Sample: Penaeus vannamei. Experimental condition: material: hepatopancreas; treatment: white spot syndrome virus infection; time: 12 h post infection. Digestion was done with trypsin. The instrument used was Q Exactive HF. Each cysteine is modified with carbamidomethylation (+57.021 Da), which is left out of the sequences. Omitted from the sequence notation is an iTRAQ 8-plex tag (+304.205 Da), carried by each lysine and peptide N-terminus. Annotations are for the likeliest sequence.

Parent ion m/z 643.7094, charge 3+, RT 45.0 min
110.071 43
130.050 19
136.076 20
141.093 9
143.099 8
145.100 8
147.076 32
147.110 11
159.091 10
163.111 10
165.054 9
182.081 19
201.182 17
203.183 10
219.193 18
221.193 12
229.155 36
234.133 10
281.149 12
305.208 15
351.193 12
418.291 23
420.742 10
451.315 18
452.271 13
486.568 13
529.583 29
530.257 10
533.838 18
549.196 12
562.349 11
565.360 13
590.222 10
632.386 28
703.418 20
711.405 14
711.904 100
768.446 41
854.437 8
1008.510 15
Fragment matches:
136.076: imm. Y
182.081: y1
281.149: y2
533.838: b4++
562.349: b5++
711.904: b8++
768.446: b9++
Best candidate: SKLEGPSDLIVY - 99%
Molecular formula: C74[13C]14H145N19[15N]2O26
Share of listed intensity explained: 30%
Bond coverage: 6 of 11
Peptide ends: one end was not made by the enzyme